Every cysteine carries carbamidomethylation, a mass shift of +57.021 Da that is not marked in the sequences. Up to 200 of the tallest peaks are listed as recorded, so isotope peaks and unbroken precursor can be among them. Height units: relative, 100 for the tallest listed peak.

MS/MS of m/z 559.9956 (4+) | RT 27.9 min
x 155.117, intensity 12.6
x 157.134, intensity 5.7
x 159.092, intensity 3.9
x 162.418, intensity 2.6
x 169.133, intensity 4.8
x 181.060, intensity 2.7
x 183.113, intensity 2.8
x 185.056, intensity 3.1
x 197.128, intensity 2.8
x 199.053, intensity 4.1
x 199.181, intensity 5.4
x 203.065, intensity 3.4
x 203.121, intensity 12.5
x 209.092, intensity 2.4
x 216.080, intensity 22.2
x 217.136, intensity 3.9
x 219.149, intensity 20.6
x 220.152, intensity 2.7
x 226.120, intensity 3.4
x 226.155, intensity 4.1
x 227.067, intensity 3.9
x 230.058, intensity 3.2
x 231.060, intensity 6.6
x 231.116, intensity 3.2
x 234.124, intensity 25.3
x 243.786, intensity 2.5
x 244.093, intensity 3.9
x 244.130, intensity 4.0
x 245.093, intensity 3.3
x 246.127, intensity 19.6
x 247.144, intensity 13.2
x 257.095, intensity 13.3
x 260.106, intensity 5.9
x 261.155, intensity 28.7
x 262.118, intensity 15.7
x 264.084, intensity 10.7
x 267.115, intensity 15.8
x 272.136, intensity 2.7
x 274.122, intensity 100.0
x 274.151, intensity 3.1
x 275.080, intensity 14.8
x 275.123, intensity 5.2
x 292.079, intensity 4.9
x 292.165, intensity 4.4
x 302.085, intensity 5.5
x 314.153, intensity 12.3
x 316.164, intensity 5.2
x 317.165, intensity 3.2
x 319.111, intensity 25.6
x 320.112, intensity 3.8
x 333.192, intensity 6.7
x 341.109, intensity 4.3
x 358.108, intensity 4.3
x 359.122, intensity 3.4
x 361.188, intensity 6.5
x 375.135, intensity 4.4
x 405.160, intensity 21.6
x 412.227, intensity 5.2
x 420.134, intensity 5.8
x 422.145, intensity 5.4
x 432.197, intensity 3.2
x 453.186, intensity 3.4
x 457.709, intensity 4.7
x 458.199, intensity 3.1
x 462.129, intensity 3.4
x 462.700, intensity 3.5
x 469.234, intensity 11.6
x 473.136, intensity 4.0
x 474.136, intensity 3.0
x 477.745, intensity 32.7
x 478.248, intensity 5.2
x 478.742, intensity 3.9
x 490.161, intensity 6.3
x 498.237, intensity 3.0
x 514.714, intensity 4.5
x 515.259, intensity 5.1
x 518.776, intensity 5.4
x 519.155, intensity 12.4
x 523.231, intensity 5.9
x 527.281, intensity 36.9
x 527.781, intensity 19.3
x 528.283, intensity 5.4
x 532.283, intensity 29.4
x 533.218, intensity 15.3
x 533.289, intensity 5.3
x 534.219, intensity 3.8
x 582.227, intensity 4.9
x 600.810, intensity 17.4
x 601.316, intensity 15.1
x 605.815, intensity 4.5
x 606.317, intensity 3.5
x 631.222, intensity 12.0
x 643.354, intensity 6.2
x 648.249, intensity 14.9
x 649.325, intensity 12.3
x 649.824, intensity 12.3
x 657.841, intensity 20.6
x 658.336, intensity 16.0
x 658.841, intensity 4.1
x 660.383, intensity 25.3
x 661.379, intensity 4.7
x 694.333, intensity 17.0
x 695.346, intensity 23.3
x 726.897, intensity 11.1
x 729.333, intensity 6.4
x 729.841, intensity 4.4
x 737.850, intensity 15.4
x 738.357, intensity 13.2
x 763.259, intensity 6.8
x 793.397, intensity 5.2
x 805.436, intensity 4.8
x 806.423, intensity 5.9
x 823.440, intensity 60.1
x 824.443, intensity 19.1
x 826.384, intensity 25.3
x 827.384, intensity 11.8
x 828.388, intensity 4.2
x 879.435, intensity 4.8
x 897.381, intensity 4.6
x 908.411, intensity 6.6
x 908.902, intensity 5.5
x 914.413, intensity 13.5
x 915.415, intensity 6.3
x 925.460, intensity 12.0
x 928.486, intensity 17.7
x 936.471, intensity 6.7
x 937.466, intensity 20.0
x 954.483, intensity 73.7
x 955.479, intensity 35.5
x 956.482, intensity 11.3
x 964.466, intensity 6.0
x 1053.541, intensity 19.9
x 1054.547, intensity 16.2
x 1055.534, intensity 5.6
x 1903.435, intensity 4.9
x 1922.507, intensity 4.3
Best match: LCMQDDCNFVMYKRDNK, very high, 99%
Modifications: only the fixed ones; Mass error: -0.0 ppm; Bonds covered: 13 of 16; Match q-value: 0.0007; Source protein: Mannose-specific lectin (LOC106597230, A0A1S3QW80); Position in protein: 57-73; Species: Salmo salar; Observed mass: 2235.953 Da; Stretches of unproven order: L1-C2, R14-D15, N16-K17
Peak labels:
* 203.07 = int. DD-CO
* 203.12 = int. VM-CO
* 219.15 = int. FV-CO
* 220.15 = int. FV-CO iso1
* 231.06 = int. DD
* 231.12 = int. VM
* 234.12 = int. NF-CO
* 244.09 = int. QD
* 244.13 = y2-NH3
* 246.13 = a2
* 247.14 = int. FV
* 260.11 = int. MQ
* 261.16 = y2
* 262.12 = int. NF
* 264.08 = int. CM-CO
* 272.14 = int. RD
* 274.12 = b2
* 275.08 = int. CN
* 275.12 = b2 iso1
* 292.08 = int. CM
* 292.17 = int. YK
* 359.12 = int. QDD
* 361.19 = int. NFV
* 375.14 = int. MQD
* 405.16 = b3
* 412.23 = y6++
* 420.13 = int. CMQ
* 469.23 = y7-NH3++
* 477.75 = y7++
* 478.25 = y7++ iso1
* 490.16 = int. MQDD
* 515.26 = y4-NH3
* 518.78 = y8-NH3++
* 527.28 = y8++
* 527.78 = y8++ iso1
* 528.28 = y8++ iso2
* 532.28 = y4
* 533.22 = b4
* 533.29 = y4 iso1
* 534.22 = b4 iso1
* 600.81 = y9++
* 601.32 = y9++ iso1
* 631.22 = b5-NH3
* 643.35 = y5-NH3
* 648.25 = b5
* 649.33 = y10-NH3++
* 649.82 = y10-NH3++ iso1
* 657.84 = y10++
* 660.38 = y5
* 729.33 = y11-NH3++
* 729.84 = y11-NH3++ iso1
* 737.85 = y11++
* 738.36 = y11++ iso1
* 805.44 = y6-H2O
* 806.42 = y6-NH3
* 823.44 = y6
* 824.44 = y6 iso1
* 936.47 = y7-H2O
* 937.47 = y7-NH3
* 954.48 = y7
* 955.48 = y7 iso1
* 956.48 = y7 iso2
* 1053.54 = y8
* 1054.55 = y8 iso1

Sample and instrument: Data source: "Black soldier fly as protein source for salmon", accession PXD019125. Sample organism: Salmo salar. Experimental condition: material: skin mucus; time: 7 weeks of feeding. The protease used was trypsin. MS2 spectra: HCD, acquired on Q Exactive.